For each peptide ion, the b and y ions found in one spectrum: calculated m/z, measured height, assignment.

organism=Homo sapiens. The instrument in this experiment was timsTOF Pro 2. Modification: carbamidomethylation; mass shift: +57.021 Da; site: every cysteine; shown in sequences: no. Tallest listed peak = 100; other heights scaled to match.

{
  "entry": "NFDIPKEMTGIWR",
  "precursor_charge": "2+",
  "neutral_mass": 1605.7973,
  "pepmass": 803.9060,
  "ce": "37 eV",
  "peaks": [[262.119, 55, "b2"], [361.198, 20, "y2"], [377.146, 77, "b3"], [474.282, 49, "y3"], [490.230, 68, "b4"], [531.304, 17, "y4"], [587.282, 8, "b5"], [632.352, 20, "y5"], [763.392, 36, "y6"], [892.435, 26, "y7"], [1020.530, 43, "y8"], [1117.582, 100, "y9"], [1230.666, 30, "y10"], [1246.614, 17, "b11"], [1345.693, 10, "y11"]]
}

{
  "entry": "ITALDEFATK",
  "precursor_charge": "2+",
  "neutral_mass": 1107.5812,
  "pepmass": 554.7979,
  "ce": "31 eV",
  "peaks": [[248.160, 47, "y2"], [319.198, 17, "y3"], [466.266, 100, "y4"], [595.309, 8, "y5"], [710.336, 57, "y6"], [823.420, 36, "y7"], [894.457, 50, "y8"], [995.504, 23, "y9"]]
}

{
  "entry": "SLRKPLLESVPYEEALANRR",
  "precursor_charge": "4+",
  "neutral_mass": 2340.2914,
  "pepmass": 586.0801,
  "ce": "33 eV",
  "peaks": [[415.236, 75, "y7^2"], [469.295, 67, "b8^2"], [485.319, 36, "b4"], [512.811, 16, "b9^2"], [561.289, 84, "y9^2"], [609.815, 100, "y10^2"], [629.384, 14, "y5"], [1024.615, 36, "b9"]]
}

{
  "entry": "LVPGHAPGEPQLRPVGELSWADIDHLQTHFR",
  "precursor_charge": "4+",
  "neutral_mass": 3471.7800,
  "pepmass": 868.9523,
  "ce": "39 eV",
  "peaks": [[213.160, 28, "b2"], [469.751, 22, "y7^2"], [504.293, 50, "b5"], [560.294, 76, "y4"], [575.330, 53, "b6"], [583.807, 67, "y9^2"], [641.320, 11, "y10^2"], [676.875, 100, "b13^2"], [688.353, 41, "y5"], [801.437, 12, "y6"], [803.447, 21, "b16^2"], [813.395, 47, "y13^2"], [867.968, 11, "b17^2"], [869.937, 63, "y14^2"], [934.458, 28, "y15^2"], [1053.522, 45, "y8"], [1061.029, 12, "y18^2"], [1096.584, 25, "b21^2"], [1281.633, 10, "y10"], [1308.177, 11, "y22^2"], [1336.683, 66, "b25^2"], [1352.671, 36, "y11"], [1449.736, 91, "y25^2"]]
}

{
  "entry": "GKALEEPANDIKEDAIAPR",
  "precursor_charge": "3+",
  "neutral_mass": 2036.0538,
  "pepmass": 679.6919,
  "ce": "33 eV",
  "peaks": [[257.161, 28, "b3"], [272.172, 22, "y2"], [343.209, 50, "y3"], [370.245, 34, "b4"], [450.251, 50, "y8^2"], [456.293, 79, "y4"], [499.287, 9, "b5"], [506.793, 100, "y9^2"], [527.330, 89, "y5"], [564.306, 50, "y10^2"], [621.328, 42, "y11^2"], [628.330, 33, "b6"], [642.357, 69, "y6"], [656.846, 57, "y12^2"], [705.373, 73, "y13^2"], [755.873, 22, "b14^2"], [769.894, 22, "y14^2"], [771.400, 50, "y7"], [796.420, 53, "b8"], [834.415, 45, "y15^2"], [883.452, 31, "b17^2"], [890.957, 56, "y16^2"], [899.495, 9, "y8"], [926.476, 11, "y17^2"], [1012.579, 37, "y9"], [1025.490, 29, "b10"], [1127.605, 66, "y10"], [1138.574, 23, "b11"], [1241.648, 29, "y11"], [1312.686, 18, "y12"], [1409.738, 22, "y13"]]
}

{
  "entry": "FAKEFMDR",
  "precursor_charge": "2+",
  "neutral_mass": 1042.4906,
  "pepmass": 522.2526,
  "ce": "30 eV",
  "peaks": [[290.146, 11, "y2"], [347.208, 9, "b3"], [421.186, 21, "y3"], [476.250, 49, "b4"], [568.255, 100, "y4"], [623.319, 19, "b5"], [697.297, 73, "y5"], [825.392, 54, "y6"], [896.429, 31, "y7"]]
}

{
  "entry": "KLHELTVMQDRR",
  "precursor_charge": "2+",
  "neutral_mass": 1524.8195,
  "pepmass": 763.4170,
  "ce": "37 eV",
  "peaks": [[331.220, 94, "y2"], [379.245, 100, "b3"], [508.288, 59, "b4"], [574.306, 17, "y4"], [621.372, 70, "b5"], [705.346, 86, "y5"], [804.414, 75, "y6"], [821.488, 50, "b7"], [952.528, 70, "b8"], [1018.546, 16, "y8"], [1195.614, 33, "b10"], [1284.648, 91, "y10"], [1351.715, 66, "b11"]]
}

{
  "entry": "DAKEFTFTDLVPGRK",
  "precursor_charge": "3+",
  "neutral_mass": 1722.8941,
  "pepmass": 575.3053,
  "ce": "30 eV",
  "peaks": [[443.261, 27, "y8^2"], [444.209, 49, "b4"], [457.288, 53, "y4"], [556.357, 30, "y5"], [669.441, 70, "y6"], [692.325, 56, "b6"], [784.468, 100, "y7"], [885.515, 83, "y8"], [940.441, 34, "b8"], [1032.584, 16, "y9"], [1055.468, 56, "b9"]]
}

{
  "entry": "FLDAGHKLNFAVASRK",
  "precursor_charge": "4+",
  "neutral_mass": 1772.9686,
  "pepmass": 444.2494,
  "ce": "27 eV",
  "peaks": [[280.679, 33, "y5^2"], [376.187, 38, "b3"], [461.283, 83, "y4"], [498.767, 100, "b9^2"], [503.296, 67, "y9^2"], [560.352, 74, "y5"], [567.343, 44, "y10^2"], [631.389, 24, "y6"], [641.304, 11, "b6"], [757.415, 13, "y14^2"], [778.457, 24, "y7"], [892.500, 13, "y8"], [1133.679, 29, "y10"]]
}

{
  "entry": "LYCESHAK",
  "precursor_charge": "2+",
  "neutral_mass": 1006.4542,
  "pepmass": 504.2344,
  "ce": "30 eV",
  "peaks": [[277.155, 6, "b2"], [355.209, 24, "y3"], [437.185, 18, "b3"], [442.241, 28, "y4"], [566.228, 2, "b4"], [571.283, 24, "y5"], [731.314, 100, "y6"], [790.319, 2, "b6"], [894.377, 38, "y7"]]
}

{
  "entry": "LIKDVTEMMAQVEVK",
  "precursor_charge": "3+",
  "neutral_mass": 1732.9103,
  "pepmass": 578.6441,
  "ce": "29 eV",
  "peaks": [[474.292, 71, "y4"], [569.366, 100, "b5"], [602.351, 14, "y5"], [670.413, 53, "b6"], [673.388, 36, "y6"], [799.456, 17, "b7"], [804.428, 47, "y7"], [935.469, 14, "y8"], [1132.574, 18, "b10"]]
}